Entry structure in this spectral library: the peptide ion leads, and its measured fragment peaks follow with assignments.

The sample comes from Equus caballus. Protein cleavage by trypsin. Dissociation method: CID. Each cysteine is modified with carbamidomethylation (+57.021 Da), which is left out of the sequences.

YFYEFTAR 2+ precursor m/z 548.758
58.064 = 3%
70.065 = 5%
81.813 = 3%
84.078 = 2%
86.098 = 7%
104.052 = 2%
110.070 = 5%
120.080 = 18% [imm. F]
129.101 = 3%
136.075 = 65% [imm. Y]
175.117 = 4% [y1]
219.109 = 2%
229.125 = 2% [y2-NH3]
246.152 = 6% [y2]
249.132 = 2%
283.144 = 100% [a2]
293.112 = 3% [internal YE]
311.138 = 43% [b2]
331.186 = 2%
339.208 = 1%
347.203 = 4% [y3]
352.216 = 2%
352.716 = 2%
357.730 = 2%
393.692 = 2% [y6++]
416.255 = 3%
440.177 = 2% [internal FYE]
458.204 = 3%
467.219 = 3% [y7++]
467.731 = 2%
474.200 = 3% [b3]
478.273 = 2%
491.207 = 2%
494.273 = 14% [y4]
495.269 = 4%
508.750 = 2%
518.244 = 3%
520.030 = 2%
520.780 = 2%
524.207 = 2%
530.257 = 2%
539.684 = 2%
542.960 = 1%
543.269 = 2%
585.230 = 1% [b4-H2O]
589.299 = 2%
601.369 = 2%
604.260 = 2%
605.306 = 4% [y5-H2O]
623.314 = 20% [y5]
624.945 = 2%
647.348 = 2%
647.692 = 3%
667.869 = 3%
723.900 = 2%
742.335 = 2%
768.373 = 2% [y6-H2O]
769.138 = 3%
783.485 = 3%
784.464 = 2%
786.375 = 59% [y6]
798.358 = 3%
833.333 = 2%
933.445 = 11% [y7]
Conf.: 99%